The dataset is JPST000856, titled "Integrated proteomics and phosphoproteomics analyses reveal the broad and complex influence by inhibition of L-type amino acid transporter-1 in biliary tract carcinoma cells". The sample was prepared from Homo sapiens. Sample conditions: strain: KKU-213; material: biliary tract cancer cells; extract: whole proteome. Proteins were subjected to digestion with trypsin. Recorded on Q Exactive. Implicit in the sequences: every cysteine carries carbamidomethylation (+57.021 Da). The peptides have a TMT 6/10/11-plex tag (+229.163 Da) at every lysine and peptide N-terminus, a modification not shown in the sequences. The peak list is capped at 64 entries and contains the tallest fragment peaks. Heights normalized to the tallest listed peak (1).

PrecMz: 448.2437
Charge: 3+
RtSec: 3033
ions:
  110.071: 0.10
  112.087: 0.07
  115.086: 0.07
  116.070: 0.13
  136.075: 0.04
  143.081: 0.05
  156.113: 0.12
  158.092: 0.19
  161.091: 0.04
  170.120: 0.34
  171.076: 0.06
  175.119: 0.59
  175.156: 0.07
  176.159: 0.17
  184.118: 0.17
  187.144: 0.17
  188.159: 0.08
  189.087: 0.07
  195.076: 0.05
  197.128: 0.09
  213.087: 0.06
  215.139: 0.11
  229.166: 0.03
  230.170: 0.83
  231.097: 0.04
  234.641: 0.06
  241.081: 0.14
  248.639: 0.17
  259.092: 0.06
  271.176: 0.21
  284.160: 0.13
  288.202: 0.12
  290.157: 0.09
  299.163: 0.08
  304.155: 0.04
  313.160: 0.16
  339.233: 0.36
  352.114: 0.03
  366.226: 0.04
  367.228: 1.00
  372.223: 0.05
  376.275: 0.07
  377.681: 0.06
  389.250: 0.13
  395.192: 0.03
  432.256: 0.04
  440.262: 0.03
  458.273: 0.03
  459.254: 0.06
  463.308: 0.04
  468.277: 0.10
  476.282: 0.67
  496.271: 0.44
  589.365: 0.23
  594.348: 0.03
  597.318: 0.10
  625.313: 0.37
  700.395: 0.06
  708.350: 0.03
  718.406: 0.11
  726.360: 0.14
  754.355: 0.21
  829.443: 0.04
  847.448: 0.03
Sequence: HELTHPSHR
Probability correct: 40%
Alternative assignments: something else (60%)
Neutral mass: 1341.709 Da
Fragment ions:
- b1, 367.228
- cleaved tag, 230.170
- y1, 175.119
- b2, 496.271
- a1, 339.233
- y1-17, 158.092
- b2(2+), 248.639
- b1(2+), 184.118
- a2, 468.277
- immonium H, 110.071
- immonium R-17, 112.087
- b5-18, 829.443